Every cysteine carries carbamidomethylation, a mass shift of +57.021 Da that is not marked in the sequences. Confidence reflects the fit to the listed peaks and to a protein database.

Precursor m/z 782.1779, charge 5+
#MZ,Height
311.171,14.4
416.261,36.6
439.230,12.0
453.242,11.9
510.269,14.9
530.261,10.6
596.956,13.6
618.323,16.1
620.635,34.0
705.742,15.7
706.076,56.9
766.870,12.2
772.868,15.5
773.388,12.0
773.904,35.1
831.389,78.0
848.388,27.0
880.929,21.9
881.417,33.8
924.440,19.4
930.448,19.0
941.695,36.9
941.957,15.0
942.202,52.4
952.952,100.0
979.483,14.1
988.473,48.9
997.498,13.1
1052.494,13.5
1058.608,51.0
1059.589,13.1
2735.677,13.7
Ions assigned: 311.171 b4 | 416.261 y4 | 439.230 internal PAAAQ | 453.242 b6 | 510.269 internal PAAAQA | 618.323 y6 | 620.635 b19(3+) | 766.870 y15(2+) | 831.389 y16(2+) | 880.929 y17(2+) | 924.440 y18(2+) | 930.448 b19(2+) | 952.952 y19(2+) | 988.473 y20(2+) | 1052.494 y31(3+)
Best hit: AAPAAAQAVAQGHDKLDDEAAGSVEEARAVSADDSDAVAR at M+1
Match confidence: highly likely, 90%
Modified residues: none | Chemical formula: C159H257N51O64 | Share of listed intensity explained: 51% | Bond coverage: 12 of 39 | From protein: Ribonucleoside-diphosphate reductase subunit beta (nrdB, Q9I4I2) | Organism: Pseudomonas aeruginosa | Order not shown by the fragments: A1-A4, Q7-V9, A10-E19, E26-D34, S35-D36, A37-R40

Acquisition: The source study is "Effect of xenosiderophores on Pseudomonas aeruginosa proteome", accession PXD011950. Source organism: Pseudomonas aeruginosa PAO1. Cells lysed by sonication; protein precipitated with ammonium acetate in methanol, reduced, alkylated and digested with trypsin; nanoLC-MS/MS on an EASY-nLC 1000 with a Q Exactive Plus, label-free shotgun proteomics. Experimental condition: strain: PAO1; material: cell lysate; medium: iron-starvation medium. Peptides were produced with trypsin as the protease.